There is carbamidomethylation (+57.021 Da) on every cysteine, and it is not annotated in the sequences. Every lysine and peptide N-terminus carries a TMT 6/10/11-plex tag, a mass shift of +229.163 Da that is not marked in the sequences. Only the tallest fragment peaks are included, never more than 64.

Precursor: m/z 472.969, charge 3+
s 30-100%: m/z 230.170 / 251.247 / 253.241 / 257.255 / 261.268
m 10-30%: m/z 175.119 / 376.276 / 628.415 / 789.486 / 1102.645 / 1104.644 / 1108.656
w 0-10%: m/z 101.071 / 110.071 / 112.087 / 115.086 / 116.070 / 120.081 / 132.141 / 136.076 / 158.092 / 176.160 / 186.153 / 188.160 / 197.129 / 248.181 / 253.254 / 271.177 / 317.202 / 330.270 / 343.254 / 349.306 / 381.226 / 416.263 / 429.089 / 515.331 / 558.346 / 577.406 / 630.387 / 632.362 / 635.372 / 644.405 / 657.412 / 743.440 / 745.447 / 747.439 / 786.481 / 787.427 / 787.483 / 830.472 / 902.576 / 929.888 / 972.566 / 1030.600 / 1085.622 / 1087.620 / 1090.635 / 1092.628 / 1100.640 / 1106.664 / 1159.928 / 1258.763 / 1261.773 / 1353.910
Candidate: KSDIVQLR
Certainty: 90%
Close rivals: none found
Modified residues: only the fixed ones
Bonds covered: 6 of 7
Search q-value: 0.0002
Neutral mass: 1415.885 Da
Order not shown by the fragments: Q6-L7
Peak identities: 175.119 = y1 +R | 416.263 = y3 +QL | 515.331 = y4 +V | 628.415 = y5 +I | 743.440 = y6 +D | 830.472 = y7 +S | 789.486 = b3 +KSD | 902.576 = b4 +I | 158.092 = y1-NH3 | 271.177 = y2-NH3 | 101.071 = imm. Q | 112.087 = imm. R-NH3 | 230.170 = tag ion

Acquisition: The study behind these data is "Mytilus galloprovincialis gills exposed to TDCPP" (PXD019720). Source species: Mytilus galloprovincialis. Conditions of this sample: run type: fraction series; material: gills; mixed conditions: control, solvent control (acetone) and TDCPP 10 µg/L at 7 and 28 days; extract: high pH reversed-phase peptide fraction; fraction: fraction 6. Proteolytic enzyme: trypsin. Recorded on LTQ Orbitrap Elite.